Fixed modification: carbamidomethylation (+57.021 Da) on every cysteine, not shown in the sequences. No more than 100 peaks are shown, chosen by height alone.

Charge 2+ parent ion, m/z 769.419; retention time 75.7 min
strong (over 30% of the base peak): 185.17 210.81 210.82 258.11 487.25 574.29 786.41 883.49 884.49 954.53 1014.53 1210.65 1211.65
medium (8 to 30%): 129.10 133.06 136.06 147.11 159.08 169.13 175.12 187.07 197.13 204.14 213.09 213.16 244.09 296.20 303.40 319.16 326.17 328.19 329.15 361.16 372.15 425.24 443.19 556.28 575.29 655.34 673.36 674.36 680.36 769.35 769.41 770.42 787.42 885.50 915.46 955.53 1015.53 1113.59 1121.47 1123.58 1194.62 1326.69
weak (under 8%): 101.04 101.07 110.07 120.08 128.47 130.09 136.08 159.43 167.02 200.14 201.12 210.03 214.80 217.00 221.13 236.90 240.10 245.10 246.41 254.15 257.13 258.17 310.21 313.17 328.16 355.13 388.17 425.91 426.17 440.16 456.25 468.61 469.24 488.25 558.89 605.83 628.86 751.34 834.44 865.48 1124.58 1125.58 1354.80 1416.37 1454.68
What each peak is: {"883.49": "y9", "1210.65": "y12", "884.49": "y9 13C", "487.25": "y5", "574.29": "y6", "185.17": "a2", "1211.65": "y12 13C", "954.53": "y10", "372.15": "DQQ internal", "955.53": "y10 13C", "244.09": "ADG internal", "443.19": "DQQA internal", "213.16": "b2", "655.34": "b6", "328.19": "b3", "129.10": "y1-H2O", "556.28": "y6-H2O", "147.11": "y1", "673.36": "y7", "319.16": "y3", "204.14": "y2", "885.50": "y9 13C2", "575.29": "y6 13C", "310.21": "PLV internal", "865.48": "b8", "456.25": "b4", "245.10": "ADG internal 13C", "488.25": "y5 13C", "328.16": "QQA internal", "101.07": "imm Q", "605.83": "y12++", "469.24": "y5-H2O", "130.09": "y1-NH3"}
Suggested sequence: VIDQQAPLVSPADGK
Reliability: 99%
Modifications: none
Chemical formula: C67H112N18O23
Explained intensity: 46%
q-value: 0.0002
Measured neutral mass: 1536.823 Da
Stretches of unproven order: V1-I2, P7-L8, P11-A12

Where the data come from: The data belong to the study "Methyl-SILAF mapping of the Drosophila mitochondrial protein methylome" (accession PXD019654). The sample material stems from Drosophila melanogaster. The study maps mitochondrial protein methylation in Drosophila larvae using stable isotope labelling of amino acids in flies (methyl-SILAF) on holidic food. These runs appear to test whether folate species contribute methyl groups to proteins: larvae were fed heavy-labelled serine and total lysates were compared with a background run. Peptides were generated by digestion with trypsin. Fragmentation by HCD.